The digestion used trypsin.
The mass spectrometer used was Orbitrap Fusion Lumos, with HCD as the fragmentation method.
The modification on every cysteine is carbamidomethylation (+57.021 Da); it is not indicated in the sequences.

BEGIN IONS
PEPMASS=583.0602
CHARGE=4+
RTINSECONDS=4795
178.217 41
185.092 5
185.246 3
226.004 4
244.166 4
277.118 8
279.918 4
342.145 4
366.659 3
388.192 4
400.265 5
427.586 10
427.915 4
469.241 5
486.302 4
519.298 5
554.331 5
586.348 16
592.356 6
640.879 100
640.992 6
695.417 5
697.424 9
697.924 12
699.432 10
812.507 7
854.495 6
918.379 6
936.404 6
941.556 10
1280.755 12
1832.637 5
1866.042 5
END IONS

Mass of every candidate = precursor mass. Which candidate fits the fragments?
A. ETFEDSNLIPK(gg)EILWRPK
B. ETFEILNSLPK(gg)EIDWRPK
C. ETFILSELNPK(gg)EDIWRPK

The answer is A, ETFEDSNLIPK(gg)EILWRPK.

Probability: 99%
Fragment assignments: 244.166 [y2], 277.118 [internal FE], 400.265 [y3], 427.586 [y9^3], 469.241 [internal PK(gg)E], 586.348 [y4], 592.356 [y8^2], 640.879 [y9^2], 697.424 [y10^2], 697.924 [y10^2 13C], 699.432 [y5], 812.507 [y6], 854.495 [y13^2], 918.379 [b8-H2O], 936.404 [b8], 941.556 [y7], 1280.755 [y9]